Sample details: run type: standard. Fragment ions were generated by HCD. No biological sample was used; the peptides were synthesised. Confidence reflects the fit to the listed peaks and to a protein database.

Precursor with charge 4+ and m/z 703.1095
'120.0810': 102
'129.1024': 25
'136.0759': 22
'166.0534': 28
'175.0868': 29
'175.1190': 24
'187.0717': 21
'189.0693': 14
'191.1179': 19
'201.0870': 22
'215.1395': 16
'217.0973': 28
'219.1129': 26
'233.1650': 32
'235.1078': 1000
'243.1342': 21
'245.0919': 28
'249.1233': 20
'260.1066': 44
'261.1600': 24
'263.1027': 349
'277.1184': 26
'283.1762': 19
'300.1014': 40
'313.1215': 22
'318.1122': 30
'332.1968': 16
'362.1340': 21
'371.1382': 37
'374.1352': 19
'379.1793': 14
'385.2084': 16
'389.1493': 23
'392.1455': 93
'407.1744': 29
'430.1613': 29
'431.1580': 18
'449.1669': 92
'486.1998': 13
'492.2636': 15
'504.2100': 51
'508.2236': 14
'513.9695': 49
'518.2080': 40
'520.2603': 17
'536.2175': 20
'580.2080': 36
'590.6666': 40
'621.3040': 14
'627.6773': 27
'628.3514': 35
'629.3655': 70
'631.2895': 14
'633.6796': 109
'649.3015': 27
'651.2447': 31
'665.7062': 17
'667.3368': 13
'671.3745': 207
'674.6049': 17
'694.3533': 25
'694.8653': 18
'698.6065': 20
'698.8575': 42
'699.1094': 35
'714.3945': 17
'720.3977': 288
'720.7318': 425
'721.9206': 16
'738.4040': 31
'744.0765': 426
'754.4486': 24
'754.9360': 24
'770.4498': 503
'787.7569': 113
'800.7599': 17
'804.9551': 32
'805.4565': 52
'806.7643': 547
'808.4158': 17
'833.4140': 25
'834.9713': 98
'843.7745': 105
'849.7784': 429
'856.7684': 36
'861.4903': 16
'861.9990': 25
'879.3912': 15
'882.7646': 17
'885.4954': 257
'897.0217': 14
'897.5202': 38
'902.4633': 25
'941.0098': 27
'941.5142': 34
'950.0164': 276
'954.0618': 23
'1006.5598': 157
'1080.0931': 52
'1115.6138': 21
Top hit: DFEGMAFLETEPGKPFVSVFRHLR
Conf.: 0.99
PTMs: none
Elemental formula: C130H193N33O35S
Theoretical neutral mass: 2808.4058 Da
Intensity explained: 84%
Cleavages seen: 13 of 23
Observed mass: 2808.409 Da
Residues whose order the peaks leave open: D1-F2, G13-K14, P15-L23
Ion assignments:
- 175.1190: y1
- 629.3655: y10 2+
- 721.9206: y12 2+
- 770.4498: y13 2+
- 513.9695: y13 3+
- 834.9713: y14 2+
- 885.4954: y15 2+
- 590.6666: y15 3+
- 950.0164: y16 2+
- 633.6796: y16 3+
- 1006.5598: y17 2+
- 671.3745: y17 3+
- 1080.0931: y18 2+
- 720.3977: y18 3+
- 1115.6138: y19 2+
- 744.0765: y19 3+
- 787.7569: y20 3+
- 806.7643: y21 3+
- 849.7784: y22 3+
- 263.1027: b2
- 392.1455: b3
- 449.1669: b4
- 580.2080: b5
- 651.2447: b6
- 941.0098: y16-H2O 2+
- 245.0919: b2-H2O
- 374.1352: b3-H2O
- 431.1580: b4-H2O
- 235.1078: a2
- 698.6065: precursor-H2O 4+
- 698.8575: precursor-NH3 4+
- 187.0717: int. EG
- 189.0693: int. GM
- 191.1179: int. AF-CO
- 215.1395: int. LE-CO
- 219.1129: int. AF
- 233.1650: int. FL-CO
- 243.1342: int. LE
- 249.1233: int. FE-CO
- 260.1066: int. GMA
- 261.1600: int. FL
- 277.1184: int. FE
- 283.1762: int. PGK
- 300.1014: int. EGM-H2O
- 318.1122: int. EGM
- 332.1968: int. AFL
- 389.1493: int. EGMA
- 407.1744: int. GMAF
- 120.0810: F immonium
- 699.1094: precursor-NH3 4+ M+1
- 720.7318: y18 3+ M+1
- 941.5142: y16-H2O 2+ M+1